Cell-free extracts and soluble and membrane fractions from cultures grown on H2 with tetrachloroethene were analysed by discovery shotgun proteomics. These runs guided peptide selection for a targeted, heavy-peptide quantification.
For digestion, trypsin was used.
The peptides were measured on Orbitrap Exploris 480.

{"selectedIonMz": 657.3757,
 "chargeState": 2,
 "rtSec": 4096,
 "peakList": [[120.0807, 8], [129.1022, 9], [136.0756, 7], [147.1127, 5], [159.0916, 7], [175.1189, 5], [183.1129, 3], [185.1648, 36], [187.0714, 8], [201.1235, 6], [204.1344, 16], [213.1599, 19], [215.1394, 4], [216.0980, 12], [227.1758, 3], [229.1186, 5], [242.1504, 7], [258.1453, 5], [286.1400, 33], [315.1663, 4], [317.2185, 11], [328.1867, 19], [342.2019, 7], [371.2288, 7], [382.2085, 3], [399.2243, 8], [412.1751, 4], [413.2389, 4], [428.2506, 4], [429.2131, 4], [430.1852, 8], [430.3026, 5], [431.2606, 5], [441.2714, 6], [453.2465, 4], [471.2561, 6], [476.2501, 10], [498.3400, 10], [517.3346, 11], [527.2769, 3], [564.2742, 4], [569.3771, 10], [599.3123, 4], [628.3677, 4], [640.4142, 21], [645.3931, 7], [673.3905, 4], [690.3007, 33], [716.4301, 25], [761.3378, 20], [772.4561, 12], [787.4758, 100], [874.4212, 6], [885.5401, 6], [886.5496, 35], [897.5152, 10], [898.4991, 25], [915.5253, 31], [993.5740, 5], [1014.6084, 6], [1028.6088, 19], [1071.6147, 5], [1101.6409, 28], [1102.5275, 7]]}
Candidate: ADVLQAAQSLIGK
Est. probability: 99%
Mods: none
Calculated monoisotopic mass: 1312.7351 Da
Backbone bonds with an ion: 11 of 12
Cleavage: one end was not made by the enzyme
Order taken from the database: A1-D2
Annotated peaks:
y1-H2O 129.10
y1 147.11
int. SL-H2O 183.11
int. VL-CO 185.16
b2 187.07
int. SL 201.12
y2 204.13
int. VL 213.16
int. QS 216.10
int. LI 227.18
int. LQ 242.15
a3 258.15
b3 286.14
y3 317.22
int. DVL 328.19
a4 371.23
b4 399.22
y4 430.30
y5 517.33
b5 527.28
y6-NH3 628.37
y6 645.39
y7 716.43
y9-H2O 897.52
y9-NH3 898.50
y9 915.53
y10 1028.61